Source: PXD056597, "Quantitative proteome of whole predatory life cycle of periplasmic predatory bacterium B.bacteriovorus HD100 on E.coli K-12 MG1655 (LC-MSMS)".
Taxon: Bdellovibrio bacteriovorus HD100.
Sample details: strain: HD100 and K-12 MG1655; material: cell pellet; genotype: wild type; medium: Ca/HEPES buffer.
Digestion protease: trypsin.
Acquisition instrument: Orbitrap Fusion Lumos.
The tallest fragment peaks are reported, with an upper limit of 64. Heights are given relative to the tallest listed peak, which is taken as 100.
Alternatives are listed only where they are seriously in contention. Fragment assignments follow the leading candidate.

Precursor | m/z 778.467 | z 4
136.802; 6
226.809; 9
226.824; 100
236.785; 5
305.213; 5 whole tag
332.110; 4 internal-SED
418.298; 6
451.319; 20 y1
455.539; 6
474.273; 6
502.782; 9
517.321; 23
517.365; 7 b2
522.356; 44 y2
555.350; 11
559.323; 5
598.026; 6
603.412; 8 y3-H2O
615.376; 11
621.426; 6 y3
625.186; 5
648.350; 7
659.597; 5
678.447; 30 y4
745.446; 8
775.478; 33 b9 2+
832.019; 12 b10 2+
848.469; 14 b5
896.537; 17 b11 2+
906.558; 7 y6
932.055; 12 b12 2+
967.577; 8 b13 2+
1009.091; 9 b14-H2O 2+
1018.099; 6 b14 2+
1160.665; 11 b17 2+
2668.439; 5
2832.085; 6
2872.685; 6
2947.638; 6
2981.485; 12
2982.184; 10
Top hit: [+304.2071]-VISEDVGLK[+304.2071]LEAATVADLGVAK[+304.2071] (98%)
Modifications: a TMTpro tag on the N-terminus, a TMTpro tag on K9 and a TMTpro tag on K22 | Theoretical neutral mass: 3109.8420 Da | Cleavages seen: 14 of 21 | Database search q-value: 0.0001 | Measured neutral mass: 3109.839 Da | Residues the ladder does not order: V1-I2, S3-D5, V6-K9, V15-A16